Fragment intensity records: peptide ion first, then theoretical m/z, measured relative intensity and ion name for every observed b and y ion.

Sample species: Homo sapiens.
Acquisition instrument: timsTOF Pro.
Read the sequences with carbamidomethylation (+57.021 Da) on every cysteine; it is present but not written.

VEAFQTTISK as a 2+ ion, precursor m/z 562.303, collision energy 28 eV
[229.118:34] (b2)
[300.155:34] (b3)
[347.229:42] (y3)
[447.224:27] (b4)
[448.277:21] (y4)
[549.324:54] (y5)
[575.282:13] (b5)
[677.383:55] (y6)
[824.451:100] (y7)
[895.488:28] (y8)
[1024.531:47] (y9)

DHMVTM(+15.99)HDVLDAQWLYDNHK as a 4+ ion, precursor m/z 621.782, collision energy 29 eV
[253.093:22] (b2)
[284.172:62] (y2)
[338.656:48] (y5++)
[395.198:46] (y6++)
[398.215:36] (y3)
[492.189:38] (b8++)
[513.242:29] (y4)
[541.723:29] (b9++)
[584.250:4] (b5)
[598.265:27] (b10++)
[645.299:32] (y10++)
[655.779:20] (b11++)
[676.305:100] (y5)
[691.297:44] (b12++)
[731.285:35] (b6)
[755.327:46] (b13++)
[789.389:18] (y6)
[975.468:7] (y7)

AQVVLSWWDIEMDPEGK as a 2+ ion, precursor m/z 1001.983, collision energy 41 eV
[430.230:100] (y4)
[511.324:90] (b5)
[545.257:67] (y5)
[598.356:72] (b6)
[676.297:80] (y6)
[784.435:65] (b7)
[970.515:19] (b8)
[1219.530:80] (y10)

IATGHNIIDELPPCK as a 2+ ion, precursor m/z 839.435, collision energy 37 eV
[343.198:58] (b4)
[404.196:83] (y3)
[501.249:100] (y4)
[594.299:57] (b6)
[935.495:32] (b9)
[1084.571:14] (y9)

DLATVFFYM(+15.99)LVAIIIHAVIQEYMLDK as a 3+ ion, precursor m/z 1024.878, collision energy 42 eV
[229.118:94] (b2)
[300.155:100] (b3)
[401.203:71] (b4)
[500.271:51] (b5)
[647.340:40] (b6)
[794.408:55] (b7)
[928.521:30] (y16++)
[1140.113:63] (y19++)
[1213.647:54] (y20++)
[1287.181:49] (y21++)

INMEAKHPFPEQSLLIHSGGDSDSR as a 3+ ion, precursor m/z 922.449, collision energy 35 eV
[572.273:71] (y11++)
[628.815:100] (y12++)
[736.360:43] (y14++)
[755.361:75] (b13++)
[811.903:48] (b14++)
[824.408:35] (b7)
[849.408:70] (y16++)
[1143.539:34] (y11)
[1256.623:24] (y12)
[1343.655:27] (y13)

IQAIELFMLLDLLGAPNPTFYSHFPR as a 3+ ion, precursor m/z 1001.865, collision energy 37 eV
[242.150:100] (b2)
[313.187:68] (b3)
[426.271:96] (b4)
[555.314:62] (b5)
[668.398:72] (b6)
[681.833:69] (y11++)
[717.352:78] (y12++)
[745.862:23] (y13++)
[815.466:46] (b7)
[916.460:91] (y16++)
[946.507:44] (b8)
[973.002:98] (y17++)
[1059.591:48] (b9)
[1168.599:15] (y20++)
[1172.675:68] (b10)
[1225.141:56] (y21++)
[1362.659:38] (y11)
[1381.722:18] (y24++)
[1433.696:44] (y12)

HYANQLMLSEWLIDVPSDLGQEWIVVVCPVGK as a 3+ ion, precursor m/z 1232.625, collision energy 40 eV
[560.286:93] (y5)
[614.268:93] (b5)
[659.354:53] (y6)
[792.434:70] (y14++)
[907.451:100] (b15++)
[971.477:56] (b8)

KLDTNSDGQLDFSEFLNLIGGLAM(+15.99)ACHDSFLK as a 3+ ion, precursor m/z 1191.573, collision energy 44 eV
[494.297:45] (y4)
[609.324:16] (y5)
[711.829:31] (y13++)
[746.383:44] (y6)
[849.386:100] (b15++)
[906.414:44] (y7)
[977.451:46] (y8)
[1193.582:68] (y21++)

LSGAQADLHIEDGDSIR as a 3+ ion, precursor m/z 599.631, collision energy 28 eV
[329.182:31] (b4)
[375.235:47] (y3)
[447.227:53] (b9++)
[457.241:43] (b5)
[490.262:36] (y4)
[521.252:37] (y9++)
[547.283:41] (y5)
[577.794:16] (y10++)
[635.307:55] (y11++)
[643.305:28] (b7)
[662.310:52] (y6)
[670.826:37] (y12++)
[734.855:71] (y13++)
[755.344:23] (b15++)
[756.389:34] (b8)
[770.374:55] (y14++)
[791.353:54] (y7)
[798.884:53] (y15++)
[842.400:100] (y16++)
[904.437:67] (y8)
[1041.496:62] (y9)
[1340.644:38] (y12)

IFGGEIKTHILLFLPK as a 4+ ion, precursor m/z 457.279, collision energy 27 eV
[492.269:59] (b9++)
[504.245:24] (b5)
[504.318:100] (y4)
[548.811:51] (b10++)
[605.353:49] (b11++)
[605.390:88] (y10++)
[617.402:64] (y5)
[730.486:52] (y6)
[1081.677:27] (y9)
[1209.699:52] (b11)

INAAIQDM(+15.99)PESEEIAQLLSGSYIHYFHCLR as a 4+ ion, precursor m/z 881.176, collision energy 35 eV
[299.171:56] (b3)
[370.208:100] (b4)
[483.293:45] (b5)
[585.293:27] (y4)
[611.351:40] (b6)
[726.378:35] (b7)
[726.846:43] (y11++)
[732.361:33] (y5)
[770.362:34] (y12++)
[826.904:47] (y13++)
[873.413:43] (b8)
[883.446:27] (y14++)
[895.424:24] (y6)
[947.475:5] (y15++)
[982.994:30] (y16++)
[1032.483:6] (y7)
[1039.536:56] (y17++)
[1186.541:42] (b11)
[1315.583:22] (b12)
[1557.710:12] (b14)

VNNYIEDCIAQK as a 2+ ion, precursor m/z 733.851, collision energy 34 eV
[328.162:100] (b3)
[491.225:50] (b4)
[604.309:67] (b5)
[619.323:25] (y5)
[733.352:5] (b6)
[734.350:74] (y6)
[863.393:22] (y7)
[976.477:43] (y8)
[1139.540:18] (y9)
[1253.583:22] (y10)